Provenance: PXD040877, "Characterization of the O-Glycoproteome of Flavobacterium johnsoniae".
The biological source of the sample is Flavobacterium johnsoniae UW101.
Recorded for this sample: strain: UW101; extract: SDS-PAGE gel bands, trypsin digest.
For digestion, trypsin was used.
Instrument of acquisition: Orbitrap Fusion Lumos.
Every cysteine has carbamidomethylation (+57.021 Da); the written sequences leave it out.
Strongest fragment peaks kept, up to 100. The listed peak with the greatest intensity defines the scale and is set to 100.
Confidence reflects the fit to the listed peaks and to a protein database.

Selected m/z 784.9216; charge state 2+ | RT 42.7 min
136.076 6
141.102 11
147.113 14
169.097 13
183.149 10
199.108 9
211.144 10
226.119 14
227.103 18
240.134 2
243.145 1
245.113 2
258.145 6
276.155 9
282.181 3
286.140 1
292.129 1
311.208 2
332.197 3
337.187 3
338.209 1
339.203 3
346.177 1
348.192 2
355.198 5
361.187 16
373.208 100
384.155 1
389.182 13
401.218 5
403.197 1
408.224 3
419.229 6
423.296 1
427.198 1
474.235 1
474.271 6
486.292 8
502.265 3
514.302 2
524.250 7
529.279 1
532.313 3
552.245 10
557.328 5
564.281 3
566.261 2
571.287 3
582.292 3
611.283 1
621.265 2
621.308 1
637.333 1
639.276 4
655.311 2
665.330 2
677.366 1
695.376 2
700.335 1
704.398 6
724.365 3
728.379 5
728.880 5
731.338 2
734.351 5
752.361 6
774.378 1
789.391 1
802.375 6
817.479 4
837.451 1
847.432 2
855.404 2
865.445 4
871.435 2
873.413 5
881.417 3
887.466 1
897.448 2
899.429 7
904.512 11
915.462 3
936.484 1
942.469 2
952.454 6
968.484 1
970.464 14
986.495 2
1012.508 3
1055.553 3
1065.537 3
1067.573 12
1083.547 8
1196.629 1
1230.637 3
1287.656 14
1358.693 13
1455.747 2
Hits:
1. IPAGYYSLFAIPEK: 99%
PTMs: none
Molecular formula: C77H113N15O20
Monoisotopic mass: 1567.8286 Da
Matched intensity: 75%
Backbone bonds with an ion: 13 of 13
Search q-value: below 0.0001
Protein: DUF2911 domain-containing protein (Fjoh_4199, A5FC63)
Taxon: Flavobacterium johnsoniae
Measured neutral mass: 1567.829 Da
Fragment matches: 147.113: y1 | 276.155: y2 | 373.208: y3 | 486.292: y4 | 557.328: y5 | 704.398: y6 | 817.479: y7 | 904.512: y8 | 1067.573: y9 | 1230.637: y10 | 1287.656: y11 | 1358.693: y12 | 1455.747: y13 | 728.379: y13²⁺ | 211.144: b2 | 282.181: b3 | 339.203: b4 | 502.265: b5 | 665.330: b6 | 752.361: b7 | 865.445: b8 | 1012.508: b9 | 1083.547: b10 | 1196.629: b11 | 258.145: y2-H2O | 355.198: y3-H2O | 734.351: b7-H2O | 847.432: b8-H2O | 1065.537: b10-H2O | 183.149: a2 | 311.208: a4 | 474.271: a5 | 637.333: a6 | 724.365: a7 | 837.451: a8 | 1055.553: a10 | 141.102: int(PA-CO) | 169.097: int(PA) | 199.108: int(PE-CO) | 226.119: int(PAG) | 227.103: int(PE) | 292.129: int(AGY) | 332.197: int(LFA) | 348.192: int(SLF) | 384.155: int(GYY) | 389.182: int(PAGY) | 419.229: int(SLFA) | 552.245: int(PAGYY) | 639.276: int(PAGYYS) | 136.076: immonium Y | 728.880: y13²⁺+i